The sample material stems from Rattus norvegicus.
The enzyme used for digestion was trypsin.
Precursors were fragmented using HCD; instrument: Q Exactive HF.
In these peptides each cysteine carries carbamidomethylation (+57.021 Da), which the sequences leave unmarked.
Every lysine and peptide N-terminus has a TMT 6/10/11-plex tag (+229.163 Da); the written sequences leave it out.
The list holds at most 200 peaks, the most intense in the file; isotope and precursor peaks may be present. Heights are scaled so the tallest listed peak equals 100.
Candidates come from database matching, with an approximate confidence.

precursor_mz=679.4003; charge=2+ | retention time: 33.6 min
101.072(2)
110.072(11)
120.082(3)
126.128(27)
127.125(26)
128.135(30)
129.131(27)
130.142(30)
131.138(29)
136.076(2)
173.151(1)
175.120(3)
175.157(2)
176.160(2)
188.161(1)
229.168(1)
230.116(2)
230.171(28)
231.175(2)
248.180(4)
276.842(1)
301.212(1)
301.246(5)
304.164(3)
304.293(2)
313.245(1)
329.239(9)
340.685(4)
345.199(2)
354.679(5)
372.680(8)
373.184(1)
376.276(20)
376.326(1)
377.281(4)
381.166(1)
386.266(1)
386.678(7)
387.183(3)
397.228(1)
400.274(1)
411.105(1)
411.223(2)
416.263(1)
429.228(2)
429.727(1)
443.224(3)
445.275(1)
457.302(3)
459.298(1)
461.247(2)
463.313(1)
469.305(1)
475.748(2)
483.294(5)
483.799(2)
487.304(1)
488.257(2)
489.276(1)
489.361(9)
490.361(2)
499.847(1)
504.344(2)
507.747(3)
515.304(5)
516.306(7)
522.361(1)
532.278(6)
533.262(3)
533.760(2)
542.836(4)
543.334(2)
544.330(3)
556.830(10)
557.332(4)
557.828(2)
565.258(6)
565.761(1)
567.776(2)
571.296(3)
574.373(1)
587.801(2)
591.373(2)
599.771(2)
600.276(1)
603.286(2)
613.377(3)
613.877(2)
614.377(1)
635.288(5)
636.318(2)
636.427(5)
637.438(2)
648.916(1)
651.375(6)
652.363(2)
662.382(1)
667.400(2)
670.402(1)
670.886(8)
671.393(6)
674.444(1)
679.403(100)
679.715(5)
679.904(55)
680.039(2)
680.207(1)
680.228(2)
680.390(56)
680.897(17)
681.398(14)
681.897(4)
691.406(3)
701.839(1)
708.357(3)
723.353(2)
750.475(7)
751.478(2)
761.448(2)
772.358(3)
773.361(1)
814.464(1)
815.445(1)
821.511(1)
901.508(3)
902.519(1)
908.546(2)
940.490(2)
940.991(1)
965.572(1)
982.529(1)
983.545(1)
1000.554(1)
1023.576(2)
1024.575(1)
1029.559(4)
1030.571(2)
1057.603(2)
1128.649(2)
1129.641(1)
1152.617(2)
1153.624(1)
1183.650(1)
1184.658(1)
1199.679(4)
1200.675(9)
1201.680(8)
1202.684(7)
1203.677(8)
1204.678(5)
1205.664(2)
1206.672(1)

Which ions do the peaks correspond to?
376.276	y(1) +K
504.344	y(2) +Q
667.400	y(3) +Y
814.464	y(4) +F
901.508	y(5) +S
1029.559	y(6) +Q
329.239	b(1) +V
457.302	b(2) +Q
544.330	b(3) +S
691.406	b(4) +F
982.529	b(6) +YQ
487.304	y(2)-17
301.246	a(1)
670.402	precursor-18^2+
670.886	precursor-17^2+
679.403	precursor^2+
101.072	immonium Q
120.082	immonium F
136.076	immonium Y
230.171	tag ion
126.128	reporter
127.125	reporter
128.135	reporter
129.131	reporter
130.142	reporter
131.138	reporter
231.175	tag ion isotope
377.281	y(1) isotope
671.393	precursor-17^2+ isotope
679.904	precursor^2+ isotope
902.519	y(5) isotope

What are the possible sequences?
* VQSFYQK, 99%
Likely interfering peptide: EEM(+15.99)HLEDSANFIK/3 at m/z 679.69, with b(2) 488.257, y(2) 489.361, b(3) 635.288, y(3) 636.427, y(4) 750.475, y(5) 821.511, y(6) 908.546, y(7) 1023.576, y(8) 1152.617